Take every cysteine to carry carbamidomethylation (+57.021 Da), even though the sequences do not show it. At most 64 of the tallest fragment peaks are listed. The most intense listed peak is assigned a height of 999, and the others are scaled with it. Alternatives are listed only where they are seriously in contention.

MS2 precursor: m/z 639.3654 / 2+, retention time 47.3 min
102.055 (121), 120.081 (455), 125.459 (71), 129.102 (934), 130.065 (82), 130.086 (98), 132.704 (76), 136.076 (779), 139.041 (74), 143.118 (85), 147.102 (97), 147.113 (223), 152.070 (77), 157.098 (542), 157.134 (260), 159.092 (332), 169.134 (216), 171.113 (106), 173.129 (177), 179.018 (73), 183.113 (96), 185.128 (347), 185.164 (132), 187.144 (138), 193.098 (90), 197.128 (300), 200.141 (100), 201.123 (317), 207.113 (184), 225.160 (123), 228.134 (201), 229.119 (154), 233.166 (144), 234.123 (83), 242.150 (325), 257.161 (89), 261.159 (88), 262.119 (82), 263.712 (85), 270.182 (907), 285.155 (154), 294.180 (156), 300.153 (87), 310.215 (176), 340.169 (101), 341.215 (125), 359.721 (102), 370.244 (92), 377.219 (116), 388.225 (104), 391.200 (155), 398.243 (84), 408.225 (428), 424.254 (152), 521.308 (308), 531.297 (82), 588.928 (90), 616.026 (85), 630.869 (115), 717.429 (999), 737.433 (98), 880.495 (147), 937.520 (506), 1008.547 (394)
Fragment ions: 717.429 -> y6 | 129.102 -> a2 | 270.182 -> b3 | 136.076 -> imm. Y | 157.098 -> b2 | 937.520 -> y8 | 120.081 -> imm. F | 408.225 -> y3 | 1008.547 -> y9 | 185.128 -> internal LA | 242.150 -> internal LAG | 521.308 -> y4 | 197.128 -> internal PV | 157.134 -> internal LA-CO | 147.113 -> y1 | 169.134 -> internal PV-CO | 228.134 -> internal IN | 310.215 -> internal PVI | 294.180 -> y2 | 391.200 -> y3-NH3 | 424.254 -> internal PVIN | 880.495 -> y7 | 341.215 -> b4 | 200.141 -> internal IN-CO | 130.086 -> y1-NH3 | 370.244 -> a5 | 398.243 -> b5 | 234.123 -> internal NF-CO | 262.119 -> internal NF
Proposed peptide: GVLAGYPVINFK (almost certain)
Precursor error: -1.3 ppm
Bonds covered: 9 of 11
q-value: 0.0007
Precursor neutral mass: 1276.716 Da

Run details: Protease for the digest: trypsin. Precursors were fragmented using HCD; instrument: Q Exactive HF.